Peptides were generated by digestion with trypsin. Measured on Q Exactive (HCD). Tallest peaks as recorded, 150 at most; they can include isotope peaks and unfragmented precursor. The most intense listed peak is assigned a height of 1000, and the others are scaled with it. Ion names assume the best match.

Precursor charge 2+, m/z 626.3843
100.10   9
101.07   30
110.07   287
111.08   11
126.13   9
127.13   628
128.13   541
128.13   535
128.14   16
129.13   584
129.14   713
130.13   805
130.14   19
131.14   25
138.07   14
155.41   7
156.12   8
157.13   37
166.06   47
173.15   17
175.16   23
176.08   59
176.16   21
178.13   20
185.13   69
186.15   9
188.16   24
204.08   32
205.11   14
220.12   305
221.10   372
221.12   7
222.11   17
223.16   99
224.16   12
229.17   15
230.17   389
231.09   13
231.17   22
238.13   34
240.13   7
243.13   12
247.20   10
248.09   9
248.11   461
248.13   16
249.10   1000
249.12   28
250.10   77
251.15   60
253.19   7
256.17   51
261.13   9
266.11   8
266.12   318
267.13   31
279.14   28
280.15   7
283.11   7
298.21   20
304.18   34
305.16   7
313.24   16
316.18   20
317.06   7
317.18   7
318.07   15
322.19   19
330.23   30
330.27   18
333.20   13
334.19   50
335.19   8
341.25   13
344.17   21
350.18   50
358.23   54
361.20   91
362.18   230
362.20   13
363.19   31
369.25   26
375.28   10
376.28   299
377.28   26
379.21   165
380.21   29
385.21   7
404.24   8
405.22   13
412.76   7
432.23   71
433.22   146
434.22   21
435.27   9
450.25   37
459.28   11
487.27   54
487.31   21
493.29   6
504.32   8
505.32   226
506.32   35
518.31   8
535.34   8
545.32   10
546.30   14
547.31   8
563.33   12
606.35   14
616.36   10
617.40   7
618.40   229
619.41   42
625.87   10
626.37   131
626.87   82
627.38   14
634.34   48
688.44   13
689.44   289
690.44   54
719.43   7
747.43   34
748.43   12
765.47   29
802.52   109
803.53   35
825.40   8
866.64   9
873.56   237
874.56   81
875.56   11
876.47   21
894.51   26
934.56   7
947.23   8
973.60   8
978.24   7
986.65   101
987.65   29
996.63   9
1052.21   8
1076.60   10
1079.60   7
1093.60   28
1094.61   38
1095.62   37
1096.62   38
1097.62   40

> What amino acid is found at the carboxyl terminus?
The residue is lysine (K).

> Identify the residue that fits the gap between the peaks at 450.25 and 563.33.
Between the peaks lies a gap of 113.08, matching leucine or isoleucine (L/I), for which the residue mass is 113.08.

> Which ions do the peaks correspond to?
101.07 a1, 110.07 immonium H, 111.08 immonium H isotope, 126.13 reporter, 127.13 reporter, 128.13 reporter, 128.13 reporter, 128.14 reporter, 129.13 reporter, 129.14 reporter, 130.13 reporter, 130.14 reporter, 131.14 reporter, 157.13 int(IA-CO), 185.13 int(IA), 223.16 int(HI-CO), 224.16 int(HI-CO) isotope, 230.17 cleaved tag, 231.17 cleaved tag isotope, 238.13 a2, 243.13 int(LE), 248.11 b2-H2O, 249.10 b2-NH3, 249.12 b2-H2O isotope, 250.10 b2-NH3 isotope, 251.15 int(HI), 256.17 int(ALA), 266.12 b2, 267.13 b2 isotope, 298.21 int(IAL), 322.19 int(HIA), 361.20 b3-H2O, 362.18 b3-NH3, 362.20 b3-H2O isotope, 363.19 b3-NH3 isotope, 369.25 int(IALA), 376.28 y1, 377.28 y1 isotope, 379.21 b3, 380.21 b3 isotope, 432.23 b4-H2O, 433.22 b4-NH3, 434.22 b4-NH3 isotope, 435.27 int(HIAL), 450.25 b4, 487.31 y2-H2O, 505.32 y2, 506.32 y2 isotope, 535.34 a5, 545.32 b5-H2O, 546.30 b5-NH3, 547.31 b5-NH3 isotope, 563.33 b5, 616.36 b6-H2O, 618.40 y3, 619.41 y3 isotope, 689.44 y4, 690.44 y4 isotope, 802.52 y5, 803.53 y5 isotope, 873.56 y6, 874.56 y6 isotope, 875.56 y6 2nd isotope, 986.65 y7, 987.65 y7 isotope

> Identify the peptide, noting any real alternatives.
1) QHIALALEK(+229.16), 0.99

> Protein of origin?
MICOS complex subunit MIC60 (IMMT, G1SYR9), residues 428 to 436.